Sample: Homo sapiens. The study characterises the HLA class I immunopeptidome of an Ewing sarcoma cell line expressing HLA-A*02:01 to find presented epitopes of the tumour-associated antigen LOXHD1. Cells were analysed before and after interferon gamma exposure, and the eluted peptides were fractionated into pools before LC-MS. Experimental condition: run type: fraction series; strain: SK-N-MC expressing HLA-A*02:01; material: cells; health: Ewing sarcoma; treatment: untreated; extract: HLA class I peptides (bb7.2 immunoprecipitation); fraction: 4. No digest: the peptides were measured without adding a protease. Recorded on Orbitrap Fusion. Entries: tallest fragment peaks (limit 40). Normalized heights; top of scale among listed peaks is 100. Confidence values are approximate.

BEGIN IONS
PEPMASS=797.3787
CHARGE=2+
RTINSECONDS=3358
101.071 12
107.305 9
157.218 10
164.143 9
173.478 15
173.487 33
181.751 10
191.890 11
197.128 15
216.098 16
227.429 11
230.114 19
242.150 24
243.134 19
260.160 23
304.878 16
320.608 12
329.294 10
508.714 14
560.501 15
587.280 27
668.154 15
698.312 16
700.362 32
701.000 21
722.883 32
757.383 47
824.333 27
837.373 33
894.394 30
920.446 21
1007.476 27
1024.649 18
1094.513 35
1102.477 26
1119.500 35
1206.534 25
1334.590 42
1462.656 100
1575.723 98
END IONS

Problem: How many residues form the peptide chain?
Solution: It contains 16 residues.

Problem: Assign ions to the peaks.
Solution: 260.160 y2, 700.362 y7, 757.383 y8, 920.446 y9, 1007.476 y10, 1094.513 y11, 587.280 b6, 837.373 b8, 894.394 b9, 1119.500 b12, 1206.534 b13, 1334.590 b14, 1462.656 b15, 242.150 y2-H2O, 243.134 y2-NH3, 1102.477 b12-NH3, 216.098 int(QS), 101.071 imm. Q

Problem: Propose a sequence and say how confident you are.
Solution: GLSNQSSYGGPASQQL 99%

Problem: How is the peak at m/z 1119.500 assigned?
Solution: At m/z 1119.500 the ion is b12, which denotes the first 12 residues (GLSNQSSYGGPA), charge 1+.